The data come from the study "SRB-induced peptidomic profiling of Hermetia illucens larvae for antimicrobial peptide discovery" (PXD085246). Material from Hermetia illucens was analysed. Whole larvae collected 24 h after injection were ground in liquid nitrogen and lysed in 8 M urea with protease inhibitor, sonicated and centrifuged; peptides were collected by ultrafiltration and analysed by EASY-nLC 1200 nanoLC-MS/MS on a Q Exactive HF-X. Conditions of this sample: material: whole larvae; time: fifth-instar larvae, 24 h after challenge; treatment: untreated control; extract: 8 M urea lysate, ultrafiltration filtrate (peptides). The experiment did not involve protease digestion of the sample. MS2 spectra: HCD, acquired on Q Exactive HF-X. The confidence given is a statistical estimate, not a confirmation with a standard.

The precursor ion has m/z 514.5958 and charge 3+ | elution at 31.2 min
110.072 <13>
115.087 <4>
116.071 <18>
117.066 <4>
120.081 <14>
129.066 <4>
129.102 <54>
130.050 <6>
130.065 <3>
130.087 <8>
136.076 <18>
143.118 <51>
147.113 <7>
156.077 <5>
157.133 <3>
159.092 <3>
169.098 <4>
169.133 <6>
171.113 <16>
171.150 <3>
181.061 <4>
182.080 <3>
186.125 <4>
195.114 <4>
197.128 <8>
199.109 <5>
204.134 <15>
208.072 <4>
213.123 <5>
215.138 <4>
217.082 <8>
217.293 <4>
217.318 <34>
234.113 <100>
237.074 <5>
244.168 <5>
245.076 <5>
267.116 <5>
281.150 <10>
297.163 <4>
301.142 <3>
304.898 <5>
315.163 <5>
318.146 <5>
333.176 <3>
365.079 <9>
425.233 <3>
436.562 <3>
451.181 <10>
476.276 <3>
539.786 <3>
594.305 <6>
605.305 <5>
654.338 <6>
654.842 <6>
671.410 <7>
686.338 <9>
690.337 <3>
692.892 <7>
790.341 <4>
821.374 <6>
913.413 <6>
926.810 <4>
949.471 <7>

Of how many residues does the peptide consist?
Length: 13 residues.

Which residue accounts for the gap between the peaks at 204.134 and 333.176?
The difference is 129.042, which corresponds to glutamate (E), residue mass 129.043.

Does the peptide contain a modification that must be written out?
Yes, list oxidation on M3.

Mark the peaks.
{"120.081": "Imm-F", "129.102": "y1-H2O", "130.087": "y1-NH3", "143.118": "a2", "147.113": "y1", "171.113": "b2", "186.125": "y2-H2O", "204.134": "y2", "297.163": "b5++", "315.163": "y3-H2O", "318.146": "b3", "333.176": "y3", "605.305": "b10++", "654.338": "y11-CH4SO++", "654.842": "y11-CH4SO++ isotope", "686.338": "y11++", "690.337": "y6", "821.374": "y7", "949.471": "y8"}

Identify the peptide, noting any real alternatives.
GIM(+15.99)FKKMDELEGK (confident)